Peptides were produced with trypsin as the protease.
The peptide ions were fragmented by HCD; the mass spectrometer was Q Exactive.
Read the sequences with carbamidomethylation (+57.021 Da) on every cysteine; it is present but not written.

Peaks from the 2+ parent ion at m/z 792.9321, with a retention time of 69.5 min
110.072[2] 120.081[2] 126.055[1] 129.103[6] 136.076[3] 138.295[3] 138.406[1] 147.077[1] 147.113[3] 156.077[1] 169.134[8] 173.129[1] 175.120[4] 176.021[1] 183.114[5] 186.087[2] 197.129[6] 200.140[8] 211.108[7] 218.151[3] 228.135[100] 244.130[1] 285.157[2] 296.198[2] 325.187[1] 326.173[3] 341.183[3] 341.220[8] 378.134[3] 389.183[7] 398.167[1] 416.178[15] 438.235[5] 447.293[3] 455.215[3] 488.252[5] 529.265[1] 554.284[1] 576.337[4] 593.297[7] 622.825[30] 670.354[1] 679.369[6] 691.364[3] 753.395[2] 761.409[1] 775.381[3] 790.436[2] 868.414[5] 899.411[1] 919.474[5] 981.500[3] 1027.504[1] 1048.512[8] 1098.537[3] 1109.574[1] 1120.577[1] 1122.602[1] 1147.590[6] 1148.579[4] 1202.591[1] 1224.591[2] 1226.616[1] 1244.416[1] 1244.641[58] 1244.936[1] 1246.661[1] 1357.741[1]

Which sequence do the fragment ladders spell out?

A neutral mass of 1583.850 Da follows from the precursor at m/z 792.9321 with charge 2+.

The y-ion series, read from the C-terminus, with a start of 19.018 (water plus a proton):
y1 147.113: +128.095 = K
y2 218.151: +71.038 = A
y4 447.293: +229.142 = a gap (could be K + T, in either order)
y5 576.337: +129.044 = E
y6 691.364: +115.027 = D
y7 790.436: +99.072 = V
y8 919.474: +129.038 = E
y9 1048.512: +129.038 = E
y10 1147.590: +99.078 = V
y11 1244.641: +97.051 = P
Remaining mass between the last y ion and MH+: 340.22 = an unassigned stretch

b series, N-terminal end first, starting from the mass of a proton (1.007):
b2 228.135: +227.128 = a gap (could be A + R, or L/I + N, or Q + V, in either order)
b3 341.220: +113.085 = L/I

Putting the steps together: <gap 227.128>LPVEEVDE<gap 229.142>AK. This is not a full sequence. I and L are not distinguished.

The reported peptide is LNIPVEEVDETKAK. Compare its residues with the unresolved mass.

LN accounts for the 227.128 gap (calc. 227.127).
TK accounts for the 229.142 gap (calc. 229.143).
Whole peptide: calculated 1583.841 Da, measured 1583.850.

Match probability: 0.99
Marked peaks: 129.103 y1-H2O | 147.113 y1 | 169.134 PV-CO internal | 197.129 PV internal | 200.140 a2 | 211.108 b2-NH3 | 218.151 y2 | 228.135 b2 | 325.187 NIP internal | 326.173 PVE internal | 341.220 b3 | 447.293 y4 | 455.215 PVEE internal | 554.284 PVEEV internal | 576.337 y5 | 622.825 y11++ | 670.354 y12-H2O++ | 679.369 y12++ | 691.364 y6 | 790.436 y7 | 919.474 y8 | 1048.512 y9 | 1147.590 y10 | 1244.641 y11